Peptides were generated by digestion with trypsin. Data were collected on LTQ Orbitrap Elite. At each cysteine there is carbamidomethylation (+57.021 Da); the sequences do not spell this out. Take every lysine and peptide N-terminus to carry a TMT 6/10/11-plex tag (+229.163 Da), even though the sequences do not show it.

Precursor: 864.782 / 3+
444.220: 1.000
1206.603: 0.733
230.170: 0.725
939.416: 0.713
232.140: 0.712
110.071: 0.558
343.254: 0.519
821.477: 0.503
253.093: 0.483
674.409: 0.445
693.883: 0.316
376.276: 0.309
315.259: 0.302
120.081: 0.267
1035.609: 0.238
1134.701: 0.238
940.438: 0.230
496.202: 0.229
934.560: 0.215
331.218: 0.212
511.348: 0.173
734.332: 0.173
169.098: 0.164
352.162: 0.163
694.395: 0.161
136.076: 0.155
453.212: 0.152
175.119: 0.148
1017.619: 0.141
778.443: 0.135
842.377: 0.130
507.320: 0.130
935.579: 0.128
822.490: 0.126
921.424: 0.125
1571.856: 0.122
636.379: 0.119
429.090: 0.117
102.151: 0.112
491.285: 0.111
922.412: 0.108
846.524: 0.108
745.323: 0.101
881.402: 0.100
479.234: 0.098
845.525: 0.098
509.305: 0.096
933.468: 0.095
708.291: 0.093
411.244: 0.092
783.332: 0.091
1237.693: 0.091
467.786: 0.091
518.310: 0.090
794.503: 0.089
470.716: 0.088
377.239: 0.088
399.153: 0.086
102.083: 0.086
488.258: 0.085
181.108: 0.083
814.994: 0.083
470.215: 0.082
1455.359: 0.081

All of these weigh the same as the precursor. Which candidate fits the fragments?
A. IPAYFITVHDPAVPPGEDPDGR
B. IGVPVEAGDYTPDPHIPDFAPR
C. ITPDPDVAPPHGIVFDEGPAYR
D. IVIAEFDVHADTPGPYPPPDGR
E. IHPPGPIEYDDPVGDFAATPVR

It is A, IPAYFITVHDPAVPPGEDPDGR. Ion types: b and y; matched: 12 for A, 2 for B, 2 for C, 4 for D and 4 for E.

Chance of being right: 0.99
Annotation:
110.071 → immonium H
120.081 → immonium F
136.076 → immonium Y
169.098 → internal PA
175.119 → y1+
230.170 → tag ion
232.140 → y2+
253.093 → internal HD
315.259 → a1+
343.254 → b1+
352.162 → internal VHD
399.153 → internal PGED
444.220 → y4+
453.212 → internal TVHD
470.215 → y9++
470.716 → y9++ isotope
496.202 → internal PPGED
511.348 → b3+
674.409 → b4+
693.883 → b10++
821.477 → b5+
934.560 → b6+
939.416 → y9+
1035.609 → b7+